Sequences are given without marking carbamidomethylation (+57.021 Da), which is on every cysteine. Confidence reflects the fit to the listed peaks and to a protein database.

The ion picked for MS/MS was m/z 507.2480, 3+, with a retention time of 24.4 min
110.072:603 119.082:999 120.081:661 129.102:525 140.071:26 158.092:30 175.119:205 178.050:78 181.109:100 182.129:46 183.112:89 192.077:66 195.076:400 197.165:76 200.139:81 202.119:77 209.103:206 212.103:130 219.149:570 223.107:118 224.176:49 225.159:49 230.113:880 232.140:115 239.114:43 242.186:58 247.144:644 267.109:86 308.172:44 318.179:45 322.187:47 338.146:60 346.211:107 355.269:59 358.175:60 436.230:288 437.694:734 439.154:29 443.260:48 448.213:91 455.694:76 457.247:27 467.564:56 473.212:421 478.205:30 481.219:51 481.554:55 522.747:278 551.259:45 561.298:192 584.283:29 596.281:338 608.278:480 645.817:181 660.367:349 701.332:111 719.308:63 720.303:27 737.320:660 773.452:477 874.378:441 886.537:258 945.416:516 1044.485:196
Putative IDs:
1) TQVFVAHEGDNFR (very strong)
Formula: C67H98N20O21 | Mass error: +0.4 ppm | Share of listed intensity explained: 67% | Bond coverage: 11 of 12 | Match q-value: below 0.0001 | From protein: Deoxyguanosinetriphosphate triphosphohydrolase-like protein (CCNA_02087, B8GX62) | Taxon: Caulobacter vibrioides
Peak identities:
110.072,H immonium
120.081,F immonium
158.092,y1-17
175.119,y1
181.109,internal-AH-28
202.119,a2
209.103,internal-AH
212.103,b2-18
219.149,internal-VF-28
230.113,b2
239.114,internal-HE-28
247.144,internal-VF
267.109,internal-HE
308.172,internal-VAH
318.179,internal-FVA
322.187,y2
338.146,internal-AHE
346.211,internal-VFV
436.230,y3
437.694,y7^2
439.154,internal-HEGD
473.212,y8^2
522.747,y9^2
551.259,y4
596.281,y10^2
608.278,y5
645.817,y11^2
701.332,y12-17^2
719.308,y6-18
737.320,y6
874.378,y7
945.416,y8
1044.485,y9
Likely also present: KLIVLSEGR [z=2] - y2 232.140, b2 242.186, b3 355.269, y4 448.213, y5 561.298, y6 660.367, y7 773.452, y8 886.537

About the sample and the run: The sample was taken from Caulobacter vibrioides. Sample conditions: strain: NA1000 derivative; material: cells; extract: anti-FLAG co-immunoprecipitation after formaldehyde crosslinking. The proteins underwent trypsin digestion. The fragmentation method was HCD, and the measurements were made on Q Exactive Plus.